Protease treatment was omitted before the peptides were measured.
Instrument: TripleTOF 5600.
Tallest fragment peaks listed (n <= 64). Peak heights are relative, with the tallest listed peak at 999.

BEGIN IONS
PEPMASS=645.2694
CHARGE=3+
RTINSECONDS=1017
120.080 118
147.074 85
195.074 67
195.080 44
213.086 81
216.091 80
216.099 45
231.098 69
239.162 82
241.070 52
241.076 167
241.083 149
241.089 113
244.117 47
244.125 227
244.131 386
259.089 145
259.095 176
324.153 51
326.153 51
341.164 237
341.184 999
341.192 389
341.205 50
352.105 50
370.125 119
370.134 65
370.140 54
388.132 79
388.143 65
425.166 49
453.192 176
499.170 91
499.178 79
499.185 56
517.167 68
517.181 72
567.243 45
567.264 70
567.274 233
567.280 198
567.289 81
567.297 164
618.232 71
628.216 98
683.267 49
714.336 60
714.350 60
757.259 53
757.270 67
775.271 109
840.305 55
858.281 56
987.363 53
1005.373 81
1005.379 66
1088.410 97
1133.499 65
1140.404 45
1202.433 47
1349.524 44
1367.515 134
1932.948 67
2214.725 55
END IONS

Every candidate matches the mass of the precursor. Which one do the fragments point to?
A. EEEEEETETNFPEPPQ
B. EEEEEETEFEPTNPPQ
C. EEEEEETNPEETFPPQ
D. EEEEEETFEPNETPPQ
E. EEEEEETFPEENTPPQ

The answer is A.

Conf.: firm
Peaks accounted for: {"y3+": 341.184, "y2+": 244.131, "y5+": 567.280, "b2+": 259.095, "y4-NH3+": 453.192, "b2-H2O+": 241.083, "b11+": 1367.515, "b3-H2O+": 370.125, "immonium F": 120.080, "b6+": 775.271, "b5-H2O+": 628.216, "b9-H2O+": 1088.410, "b4-H2O+": 499.170, "y1+": 147.074, "b8+": 1005.373, "b3+": 388.132, "b4+": 517.181, "a2+": 231.098, "y6+": 714.350, "b6-H2O+": 757.259, "b8-H2O+": 987.363, "y3-NH3+": 324.153, "b10-H2O+": 1202.433, "internal-TN": 216.099, "b11-H2O+": 1349.524}